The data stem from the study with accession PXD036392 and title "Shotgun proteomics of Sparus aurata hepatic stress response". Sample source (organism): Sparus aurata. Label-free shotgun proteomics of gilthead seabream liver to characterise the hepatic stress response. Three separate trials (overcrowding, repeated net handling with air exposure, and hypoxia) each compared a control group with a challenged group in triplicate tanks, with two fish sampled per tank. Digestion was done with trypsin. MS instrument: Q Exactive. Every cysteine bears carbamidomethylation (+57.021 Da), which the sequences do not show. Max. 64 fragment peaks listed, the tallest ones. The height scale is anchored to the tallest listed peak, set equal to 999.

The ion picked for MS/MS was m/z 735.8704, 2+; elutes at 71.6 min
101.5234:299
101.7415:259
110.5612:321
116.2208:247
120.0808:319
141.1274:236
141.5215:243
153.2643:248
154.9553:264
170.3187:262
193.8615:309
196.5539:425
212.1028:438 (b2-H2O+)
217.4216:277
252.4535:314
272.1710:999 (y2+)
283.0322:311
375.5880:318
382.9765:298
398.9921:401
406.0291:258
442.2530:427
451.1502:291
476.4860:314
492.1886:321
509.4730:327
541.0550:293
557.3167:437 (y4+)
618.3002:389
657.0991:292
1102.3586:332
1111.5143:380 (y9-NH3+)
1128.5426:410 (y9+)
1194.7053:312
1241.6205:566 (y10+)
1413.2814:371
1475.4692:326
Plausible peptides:
1. QTLANEQEWVPR, probability 90%
Modifications: none; Precursor error: -0.0 ppm; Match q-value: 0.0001; Protein match: trypsin (LOC115589972, A0A671UGD5); Species: Sparus aurata; Observed mass: 1469.726 Da; Order not fixed by the main ion series: Q1-T2, A4-E8, W9-V10, P11-R12